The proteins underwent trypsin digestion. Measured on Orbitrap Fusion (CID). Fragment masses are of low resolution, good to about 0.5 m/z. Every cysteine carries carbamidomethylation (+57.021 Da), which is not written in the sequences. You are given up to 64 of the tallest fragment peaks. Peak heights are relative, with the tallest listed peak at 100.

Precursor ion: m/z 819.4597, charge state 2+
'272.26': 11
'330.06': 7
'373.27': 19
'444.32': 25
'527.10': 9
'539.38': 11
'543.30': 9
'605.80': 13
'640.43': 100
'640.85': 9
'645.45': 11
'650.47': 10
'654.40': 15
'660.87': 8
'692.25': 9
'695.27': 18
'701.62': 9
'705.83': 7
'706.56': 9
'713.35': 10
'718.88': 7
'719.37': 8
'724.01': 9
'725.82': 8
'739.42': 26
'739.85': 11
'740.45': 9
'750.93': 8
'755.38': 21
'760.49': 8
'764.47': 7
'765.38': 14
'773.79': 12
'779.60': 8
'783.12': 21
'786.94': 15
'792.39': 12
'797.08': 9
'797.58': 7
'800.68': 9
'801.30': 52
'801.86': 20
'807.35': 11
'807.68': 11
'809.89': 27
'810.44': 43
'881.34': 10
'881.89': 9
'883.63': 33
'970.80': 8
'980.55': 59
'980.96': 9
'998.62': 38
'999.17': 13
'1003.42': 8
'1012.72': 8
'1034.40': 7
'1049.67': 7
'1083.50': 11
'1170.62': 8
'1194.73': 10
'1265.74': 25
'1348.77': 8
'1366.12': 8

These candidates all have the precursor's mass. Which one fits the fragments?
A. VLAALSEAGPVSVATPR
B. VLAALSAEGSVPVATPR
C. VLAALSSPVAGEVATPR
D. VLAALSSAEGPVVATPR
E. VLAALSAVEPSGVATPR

The answer is B.

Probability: 99%
Labelled peaks:
y2+	272.26
y3+	373.27
y4+	444.32
y5+	543.30
y6+	640.43
y15++	713.35
y7+	739.42
b8+	755.38
p-H2O++	810.44
y9+	883.63
b11-H2O+	980.55
b11+	998.62
y10+	1012.72
y11+	1083.50
y12+	1170.62
b13+	1194.73
b14+	1265.74
b15-H2O+	1348.77